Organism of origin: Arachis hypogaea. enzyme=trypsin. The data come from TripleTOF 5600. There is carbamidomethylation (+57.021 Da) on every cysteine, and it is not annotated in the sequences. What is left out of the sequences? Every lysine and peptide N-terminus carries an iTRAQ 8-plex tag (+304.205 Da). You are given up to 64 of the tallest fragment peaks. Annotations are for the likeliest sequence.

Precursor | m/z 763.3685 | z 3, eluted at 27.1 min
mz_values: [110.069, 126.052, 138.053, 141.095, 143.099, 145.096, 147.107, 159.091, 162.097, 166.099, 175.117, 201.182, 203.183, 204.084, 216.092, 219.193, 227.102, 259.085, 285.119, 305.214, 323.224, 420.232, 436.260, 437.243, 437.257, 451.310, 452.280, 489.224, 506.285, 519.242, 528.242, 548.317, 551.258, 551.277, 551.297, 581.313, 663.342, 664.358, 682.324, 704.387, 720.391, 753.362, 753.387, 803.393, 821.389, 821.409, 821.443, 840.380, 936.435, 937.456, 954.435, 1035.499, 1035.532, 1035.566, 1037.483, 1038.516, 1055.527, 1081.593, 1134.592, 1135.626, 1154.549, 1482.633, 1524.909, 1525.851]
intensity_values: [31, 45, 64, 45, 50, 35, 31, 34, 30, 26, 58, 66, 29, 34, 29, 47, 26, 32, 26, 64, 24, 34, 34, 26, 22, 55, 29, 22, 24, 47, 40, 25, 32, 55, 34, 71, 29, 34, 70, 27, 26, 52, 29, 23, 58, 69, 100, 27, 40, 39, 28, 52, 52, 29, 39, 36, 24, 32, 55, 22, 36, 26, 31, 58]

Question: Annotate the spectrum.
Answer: y1 = 175.12, whole tag = 305.21, y3-NH3 = 420.23, b1 = 436.26, y3 = 437.26, b2 = 551.28, y5 = 663.34, b3 = 682.32, b4 = 753.36, y7-H2O = 803.39, y7 = 821.41, b5 = 840.38, y8 = 936.44, b6 = 954.44, y9 = 1035.50, b7-H2O = 1037.48, y10 = 1134.59, b8 = 1154.55

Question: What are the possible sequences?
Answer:
1. MDMASNTVVVN[Deamidated]GTPEYVR (99%)

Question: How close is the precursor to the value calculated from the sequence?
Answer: Since the calculated m/z is 763.3783, the error works out to -12.9 ppm.